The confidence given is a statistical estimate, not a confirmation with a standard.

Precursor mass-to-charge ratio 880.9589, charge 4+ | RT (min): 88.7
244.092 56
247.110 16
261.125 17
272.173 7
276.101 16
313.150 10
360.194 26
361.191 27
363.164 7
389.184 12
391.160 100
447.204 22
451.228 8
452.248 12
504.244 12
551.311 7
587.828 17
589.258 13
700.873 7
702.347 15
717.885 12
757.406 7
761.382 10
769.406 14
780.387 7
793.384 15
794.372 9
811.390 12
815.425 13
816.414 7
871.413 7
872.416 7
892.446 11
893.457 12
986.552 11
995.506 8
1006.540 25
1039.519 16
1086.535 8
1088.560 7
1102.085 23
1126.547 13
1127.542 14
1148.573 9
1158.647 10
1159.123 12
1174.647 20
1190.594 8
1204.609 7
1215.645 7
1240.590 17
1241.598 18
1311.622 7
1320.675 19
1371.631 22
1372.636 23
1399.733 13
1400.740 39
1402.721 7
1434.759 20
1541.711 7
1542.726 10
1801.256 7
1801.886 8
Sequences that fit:
#1 NEFIPTNFEILPLEKEATPYPALIKDTAMSK, probability 90%
PTMs: none
Elemental formula: C162H254N36O49S
Calculated mass: 3519.8211 Da
Precursor mass error: -4.1 ppm
Intensity explained: 34%
Cleavages seen: 8 of 30
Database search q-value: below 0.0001
From protein: Insulin-degrading enzyme (IDE, P14735)
Measured neutral mass: 3519.806 Da
Order not fixed by the main ion series: N1-E2, P5-T6, N7-L11, P12-T18, P19-Y20, P21-I24, K25-K31
Fragment ions: [(391.160, "b3"), (244.092, "b2"), (1102.085, "y20^2+"), (1434.759, "y13"), (1174.647, "y11"), (1320.675, "y12-NH3"), (587.828, "y11^2+"), (702.347, "b6"), (589.258, "internal PTNFE"), (504.244, "b4"), (717.885, "y13^2+"), (313.150, "internal PTN"), (780.387, "y7"), (363.164, "a3")]

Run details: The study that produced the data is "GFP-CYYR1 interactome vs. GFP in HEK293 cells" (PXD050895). The sample was taken from Homo sapiens. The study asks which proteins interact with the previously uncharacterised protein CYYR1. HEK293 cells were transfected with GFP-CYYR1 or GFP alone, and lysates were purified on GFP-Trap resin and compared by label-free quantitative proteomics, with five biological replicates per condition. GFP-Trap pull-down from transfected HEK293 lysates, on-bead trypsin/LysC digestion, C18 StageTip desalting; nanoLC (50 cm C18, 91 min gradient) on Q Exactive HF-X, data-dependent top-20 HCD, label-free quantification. Experimental condition: strain: HEK293; material: cell lysate; extract: GFP-Trap affinity pull-down. The enzyme used for digestion was trypsin. Instrument = Q Exactive HF-X; fragmentation = HCD.